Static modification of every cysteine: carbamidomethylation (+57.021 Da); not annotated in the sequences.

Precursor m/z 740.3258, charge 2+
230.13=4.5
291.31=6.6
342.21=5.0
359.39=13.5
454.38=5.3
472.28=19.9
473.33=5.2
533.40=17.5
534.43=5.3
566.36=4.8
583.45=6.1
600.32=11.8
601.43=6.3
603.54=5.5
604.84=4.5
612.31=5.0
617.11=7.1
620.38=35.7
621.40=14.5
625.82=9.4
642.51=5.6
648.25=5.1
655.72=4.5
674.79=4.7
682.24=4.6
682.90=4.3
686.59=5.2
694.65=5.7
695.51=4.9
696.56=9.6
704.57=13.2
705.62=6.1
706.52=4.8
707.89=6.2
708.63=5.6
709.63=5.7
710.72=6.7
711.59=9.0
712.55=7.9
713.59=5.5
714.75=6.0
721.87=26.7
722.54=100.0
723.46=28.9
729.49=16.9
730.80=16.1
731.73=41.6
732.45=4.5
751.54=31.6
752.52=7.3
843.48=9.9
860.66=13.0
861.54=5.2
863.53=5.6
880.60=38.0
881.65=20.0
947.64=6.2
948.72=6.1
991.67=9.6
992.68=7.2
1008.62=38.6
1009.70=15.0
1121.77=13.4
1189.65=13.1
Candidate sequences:
- DNELQEMSNQGSK (confident, 99%)
Mods: none; Monoisotopic mass: 1478.6307 Da; Share of listed intensity explained: 58%; From protein: Clusterin (CLU, P10909); Location: 28-40; Precursor neutral mass: 1478.637 Da; Peptide ends: one end was not made by the enzyme; Stretches of unproven order: D1-N2, N9-Q10, G11-K13
Marked peaks:
y3	291.31
y5	533.40
y6	620.38
y7	751.54
y8	880.60
y9	1008.62
y10	1121.77
y11^2+	625.82
b2	230.13
b3	359.39
b4	472.28
b5	600.32
b6	729.49
b7	860.66
b8	947.64
b10	1189.65
y6-NH3	603.54
y8-NH3	863.53
y9-NH3	991.67
b3-NH3	342.21
b4-H2O	454.38
b5-NH3	583.45
b6-H2O	711.59
b7-NH3	843.48
parent-H2O^2+	731.73
b4 isotope	473.33
y5 isotope	534.43
y6 isotope	621.40
y7 isotope	752.52
b7 isotope	861.54
y8 isotope	881.65
y9-NH3 isotope	992.68
y9 isotope	1009.70

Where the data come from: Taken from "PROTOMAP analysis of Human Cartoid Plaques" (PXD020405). Taxon: Homo sapiens. Proteins were proteolysed with trypsin. These are CID spectra. Fragment tolerance: 0.5 m/z.